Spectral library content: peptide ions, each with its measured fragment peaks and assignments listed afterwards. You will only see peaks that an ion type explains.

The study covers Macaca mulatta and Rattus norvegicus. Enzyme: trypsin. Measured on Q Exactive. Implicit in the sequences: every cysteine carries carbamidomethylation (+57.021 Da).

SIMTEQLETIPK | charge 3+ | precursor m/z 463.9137
101.071=11% [imm(Q)]
102.055=13% [imm(E)]
104.053=13% [imm(M)]
129.102=58% [y1-H2O]
130.086=5% [y1-NH3]
147.112=22% [y1]
173.128=83% [a2]
201.122=28% [b2]
226.154=13% [y2-H2O]
244.165=100% [y2]
415.203=4% [b4-H2O]
433.212=3% [b4]
458.298=9% [y4]
544.245=4% [b5-H2O]
569.328=5% [y5-H2O]
587.337=20% [y5]
700.418=5% [y6]
828.480=3% [y7]
ID confidence: 0.99